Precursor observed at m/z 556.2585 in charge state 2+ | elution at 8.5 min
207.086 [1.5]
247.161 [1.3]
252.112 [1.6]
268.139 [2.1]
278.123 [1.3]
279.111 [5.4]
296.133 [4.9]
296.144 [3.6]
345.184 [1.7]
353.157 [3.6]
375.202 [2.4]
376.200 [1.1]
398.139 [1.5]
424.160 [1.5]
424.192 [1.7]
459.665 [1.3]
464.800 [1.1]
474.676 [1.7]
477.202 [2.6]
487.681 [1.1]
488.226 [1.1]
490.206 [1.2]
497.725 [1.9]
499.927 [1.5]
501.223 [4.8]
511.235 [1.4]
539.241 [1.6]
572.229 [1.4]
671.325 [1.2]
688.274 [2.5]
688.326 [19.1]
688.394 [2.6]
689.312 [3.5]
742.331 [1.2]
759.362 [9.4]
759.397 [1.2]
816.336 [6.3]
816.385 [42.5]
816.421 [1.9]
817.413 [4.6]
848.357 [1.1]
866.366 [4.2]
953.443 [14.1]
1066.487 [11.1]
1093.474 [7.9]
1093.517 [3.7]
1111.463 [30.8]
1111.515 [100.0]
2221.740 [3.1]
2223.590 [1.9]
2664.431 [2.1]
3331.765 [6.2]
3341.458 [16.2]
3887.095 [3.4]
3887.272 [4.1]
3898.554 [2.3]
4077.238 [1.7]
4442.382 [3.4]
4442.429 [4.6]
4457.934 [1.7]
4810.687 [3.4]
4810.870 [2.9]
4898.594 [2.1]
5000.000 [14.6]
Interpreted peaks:
375.20 → y3
296.14 → y5++
688.33 → y6
759.36 → y7
816.39 → y8
953.44 → y9
296.13 → b2
353.16 → b3
424.19 → b4
866.37 → b8
742.33 → y7-NH3
278.12 → b2-H2O
848.36 → b8-H2O
268.14 → a2
1111.52 → p
Sequence: [Carbamidomethyl]-THGAPTDEAR
Posterior probability: 0.75
Runners-up: TH[Carbamidomethyl]GAPTDEAR [0.05]
Same sequence; the site is what is uncertain.
Observed mass: 1110.502 Da

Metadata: Peptides were generated by digestion with trypsin. Fragmentation: CID; instrument: autoflex.